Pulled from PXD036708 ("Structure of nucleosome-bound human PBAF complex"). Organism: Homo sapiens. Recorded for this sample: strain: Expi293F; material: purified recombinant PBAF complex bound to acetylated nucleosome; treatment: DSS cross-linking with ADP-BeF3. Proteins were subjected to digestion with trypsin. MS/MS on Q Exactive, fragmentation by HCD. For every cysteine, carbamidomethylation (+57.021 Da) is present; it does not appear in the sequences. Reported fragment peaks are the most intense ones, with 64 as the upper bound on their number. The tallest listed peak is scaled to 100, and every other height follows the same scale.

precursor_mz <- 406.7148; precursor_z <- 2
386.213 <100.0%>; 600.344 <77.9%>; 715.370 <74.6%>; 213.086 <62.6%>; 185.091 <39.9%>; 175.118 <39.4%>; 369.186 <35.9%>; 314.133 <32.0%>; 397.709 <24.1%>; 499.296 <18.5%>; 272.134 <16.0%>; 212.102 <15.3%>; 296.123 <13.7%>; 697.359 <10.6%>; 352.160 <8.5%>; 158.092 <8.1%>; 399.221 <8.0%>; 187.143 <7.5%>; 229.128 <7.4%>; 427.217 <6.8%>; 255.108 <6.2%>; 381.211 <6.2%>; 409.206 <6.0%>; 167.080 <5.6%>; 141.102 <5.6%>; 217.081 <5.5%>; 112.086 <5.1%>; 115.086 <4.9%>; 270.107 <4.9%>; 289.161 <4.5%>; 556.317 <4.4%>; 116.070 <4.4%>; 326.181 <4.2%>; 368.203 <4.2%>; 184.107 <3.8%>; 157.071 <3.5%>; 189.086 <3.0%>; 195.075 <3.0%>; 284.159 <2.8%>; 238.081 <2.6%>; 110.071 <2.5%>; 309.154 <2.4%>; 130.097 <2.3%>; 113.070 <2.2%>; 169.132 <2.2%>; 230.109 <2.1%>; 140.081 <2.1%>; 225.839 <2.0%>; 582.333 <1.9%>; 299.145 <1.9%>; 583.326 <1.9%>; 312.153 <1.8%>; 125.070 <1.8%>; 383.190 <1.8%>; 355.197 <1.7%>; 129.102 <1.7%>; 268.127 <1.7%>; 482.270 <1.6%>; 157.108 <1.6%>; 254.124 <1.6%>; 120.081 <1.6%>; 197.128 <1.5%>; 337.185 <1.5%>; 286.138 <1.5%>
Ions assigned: y1 at 175.118; y2 at 289.161; y3 at 386.213; y4 at 499.296; y5 at 600.344; y6 at 715.370; b2 at 213.086; b3 at 314.133; b4 at 427.217; y1-H2O at 157.108; y1-NH3 at 158.092; y2-NH3 at 272.134; y3-H2O at 368.203; y3-NH3 at 369.186; y4-NH3 at 482.270; y5-H2O at 582.333; y6-H2O at 697.359; b2-H2O at 195.075; b3-H2O at 296.123; b4-H2O at 409.206; a2 at 185.091; a3 at 286.138; a4 at 399.221; parent-H2O++ at 397.709; int. PN-CO at 184.107; int. DT-CO at 189.086; int. PN at 212.102; int. DT at 217.081; imm R-NH3 at 112.086
Suggested sequence: PDTIPNR
Confidence: 0.99
Not ruled out: -
Modified residues: none
Molecular formula: C34H57N11O12
Calculated mass: 811.4188 Da
Matched intensity: 84%
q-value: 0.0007
Measured neutral mass: 811.415 Da
Specificity: one end was not made by the enzyme
Order not shown by the fragments: none